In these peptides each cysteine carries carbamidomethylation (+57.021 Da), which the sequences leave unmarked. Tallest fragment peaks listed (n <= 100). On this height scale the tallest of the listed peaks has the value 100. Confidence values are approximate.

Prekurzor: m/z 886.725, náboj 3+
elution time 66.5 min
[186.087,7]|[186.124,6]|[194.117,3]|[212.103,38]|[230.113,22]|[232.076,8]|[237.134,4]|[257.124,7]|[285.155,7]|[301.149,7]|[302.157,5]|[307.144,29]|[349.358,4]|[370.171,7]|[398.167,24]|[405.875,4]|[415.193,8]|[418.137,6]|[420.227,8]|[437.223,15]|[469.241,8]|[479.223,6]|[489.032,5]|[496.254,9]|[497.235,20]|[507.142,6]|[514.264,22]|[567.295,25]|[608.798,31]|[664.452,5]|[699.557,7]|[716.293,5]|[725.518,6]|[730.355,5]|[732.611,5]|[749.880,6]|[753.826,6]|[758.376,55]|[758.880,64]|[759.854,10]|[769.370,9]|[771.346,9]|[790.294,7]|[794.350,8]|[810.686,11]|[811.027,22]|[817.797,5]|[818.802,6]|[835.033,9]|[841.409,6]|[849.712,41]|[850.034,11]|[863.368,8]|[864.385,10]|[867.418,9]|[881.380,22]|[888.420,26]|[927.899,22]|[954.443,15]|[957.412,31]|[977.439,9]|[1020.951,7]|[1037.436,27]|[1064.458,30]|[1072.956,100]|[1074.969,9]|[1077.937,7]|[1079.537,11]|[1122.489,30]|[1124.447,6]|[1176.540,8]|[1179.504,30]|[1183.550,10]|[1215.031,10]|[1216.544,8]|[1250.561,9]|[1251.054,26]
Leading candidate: ASAANVACGEGDKDETQSHYFLCK (0.99)
Formula: C110H168N32O41S2; Theoretical neutral mass: 2657.1486 Da; Intensity explained: 49%; Backbone bonds with an ion: 15 of 23; Protein: Complement component C1q receptor (CD93, Q9NPY3); Location: 218-241; Organism: Homo sapiens; Order not shown by the fragments: A1-S2, G9-E10, G11-E15, T16-Q17, C23-K24
Fragment matches:
  186.087 internal AN
  212.103 b3-H2O
  230.113 b3
  232.076 internal AC
  257.124 internal AAN
  285.155 internal ANV
  301.149 b4
  307.144 y2
  398.167 b5-NH3
  415.193 b5
  418.137 internal ACGE
  420.227 y3
  496.254 b6-H2O
  497.235 b6-NH3
  514.264 b6
  567.295 y4
  730.355 y5
  769.370 y12-H2O^2+
  864.385 y14^2+
  867.418 y6
  954.443 y7
  957.412 y16^2+
  1037.436 y17^2+
  1072.956 y18^2+
  1122.489 y19^2+
  1179.504 y20^2+
  1183.550 y9
  1215.031 y21^2+
  1250.561 y22^2+
  1251.054 y22^2+ isotope

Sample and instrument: Biological source: Homo sapiens. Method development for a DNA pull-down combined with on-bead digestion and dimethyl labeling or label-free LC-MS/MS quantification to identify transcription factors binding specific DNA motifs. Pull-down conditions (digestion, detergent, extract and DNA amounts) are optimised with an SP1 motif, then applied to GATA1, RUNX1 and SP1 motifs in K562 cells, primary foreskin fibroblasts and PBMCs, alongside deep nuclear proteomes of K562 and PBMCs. MS/MS fragmentation: HCD.